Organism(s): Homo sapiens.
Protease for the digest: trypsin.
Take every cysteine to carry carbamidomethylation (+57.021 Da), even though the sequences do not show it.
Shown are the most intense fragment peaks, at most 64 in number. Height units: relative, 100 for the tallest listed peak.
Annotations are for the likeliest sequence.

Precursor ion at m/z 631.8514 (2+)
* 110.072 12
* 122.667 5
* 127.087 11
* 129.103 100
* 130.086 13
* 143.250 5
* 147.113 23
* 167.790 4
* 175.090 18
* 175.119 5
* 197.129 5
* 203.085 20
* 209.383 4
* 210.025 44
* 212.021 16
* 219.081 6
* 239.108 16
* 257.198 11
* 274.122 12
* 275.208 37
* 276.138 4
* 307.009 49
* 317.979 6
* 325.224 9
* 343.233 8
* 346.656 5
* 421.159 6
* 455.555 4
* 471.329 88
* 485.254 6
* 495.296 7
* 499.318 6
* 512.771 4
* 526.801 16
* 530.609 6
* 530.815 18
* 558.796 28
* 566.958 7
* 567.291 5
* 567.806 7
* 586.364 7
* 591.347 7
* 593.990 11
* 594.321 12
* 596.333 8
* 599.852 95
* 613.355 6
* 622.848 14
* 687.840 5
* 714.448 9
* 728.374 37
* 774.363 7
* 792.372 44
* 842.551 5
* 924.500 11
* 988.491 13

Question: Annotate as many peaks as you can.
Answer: 129.103 [y1-H2O], 130.086 [y1-NH3], 147.113 [y1], 175.090 [a2], 203.085 [b2], 257.198 [y2-H2O], 274.122 [b3], 275.208 [y2], 325.224 [internal-PVK], 421.159 [b4], 471.329 [y4], 485.254 [b5-CH4SO], 495.296 [y8^2], 530.815 [y9^2], 558.796 [b10^2], 586.364 [y5], 596.333 [y10^2], 599.852 [prec-CH4SO^2], 622.848 [prec-H2O^2], 714.448 [y6], 728.374 [b7-CH4SO], 774.363 [b7-H2O], 792.372 [b7], 842.551 [y7], 924.500 [b9-CH4SO], 988.491 [b9]

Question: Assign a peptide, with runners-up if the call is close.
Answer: AMAM[+15.9949]KKDPVKK
Assignment confidence: near certain, 99%

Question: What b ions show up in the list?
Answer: b2, b3, b4, b7, b9 and b10.

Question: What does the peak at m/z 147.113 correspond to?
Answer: Ion y1 is the peak at m/z 147.113: the last residue (K), charge 1+.

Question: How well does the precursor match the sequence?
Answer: The error is -0.3 ppm, given a calculated m/z of 631.8516.